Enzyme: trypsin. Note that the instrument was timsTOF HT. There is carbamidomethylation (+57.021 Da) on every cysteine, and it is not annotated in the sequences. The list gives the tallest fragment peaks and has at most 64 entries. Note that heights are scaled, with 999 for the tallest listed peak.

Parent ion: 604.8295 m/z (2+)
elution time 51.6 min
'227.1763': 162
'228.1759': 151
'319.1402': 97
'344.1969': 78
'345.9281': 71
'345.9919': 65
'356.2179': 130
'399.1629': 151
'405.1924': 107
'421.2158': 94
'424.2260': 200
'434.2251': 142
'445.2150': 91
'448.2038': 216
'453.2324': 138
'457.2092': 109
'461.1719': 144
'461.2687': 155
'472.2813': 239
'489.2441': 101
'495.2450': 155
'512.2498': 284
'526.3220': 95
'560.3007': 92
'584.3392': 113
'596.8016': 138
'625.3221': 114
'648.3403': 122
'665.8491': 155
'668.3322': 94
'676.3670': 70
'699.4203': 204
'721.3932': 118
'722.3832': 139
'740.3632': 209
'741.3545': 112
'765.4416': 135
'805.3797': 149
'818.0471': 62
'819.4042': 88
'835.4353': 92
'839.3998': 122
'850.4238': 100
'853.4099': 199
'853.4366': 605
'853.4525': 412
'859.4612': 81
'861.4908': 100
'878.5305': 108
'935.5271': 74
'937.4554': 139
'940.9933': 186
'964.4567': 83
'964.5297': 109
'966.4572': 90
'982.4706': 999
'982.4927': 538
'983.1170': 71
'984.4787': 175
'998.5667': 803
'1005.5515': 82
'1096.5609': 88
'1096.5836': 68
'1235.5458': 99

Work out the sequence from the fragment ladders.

A neutral mass of 1207.644 Da follows from the precursor at m/z 604.8295 with charge 2+.

Take water plus a proton (19.018) as the start and read the y series from the C-terminus:
y? 399.1629: +380.1451 = a gap, not read here
y? 512.2498: +113.0869 = L/I
y? 625.3221: +113.0723 = L/I
y? 740.3632: +115.0411 = D
y? 853.4366: +113.0734 = L/I
y? 982.4927: +129.0561 = E
From the end of the y ladder to the whole peptide (MH+): 226.16 = maybe L/I + L/I

For the b series, read from the N-terminus and start from a proton (1.007):
b2 227.1763: +226.1690 = maybe L/I + L/I
b3 356.2179: +129.0416 = E
b5 584.3392: +228.1213 = possibly D + L/I, or E + V (order not shown)

Reading, N- to C-terminus: {226.1690}ELDLL{380.1451} (unresolved stretches are given as masses). L stands for leucine or isoleucine, which have the same mass.

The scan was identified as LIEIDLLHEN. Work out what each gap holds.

LI weighs 226.168, for the gap of 226.1690.
HEN weighs 380.144, for the gap of 380.1451.
Total: 1207.645 Da calculated, 1207.644 Da from the precursor.

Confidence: 99%
Peaks accounted for: y7 853.4366; y8 982.4927; y4 512.2498; y6 740.3632; b2 227.1763; y3 399.1629; b3 356.2179; y5 625.3221; b5 584.3392; y7-H2O 835.4353; y8-H2O 964.4567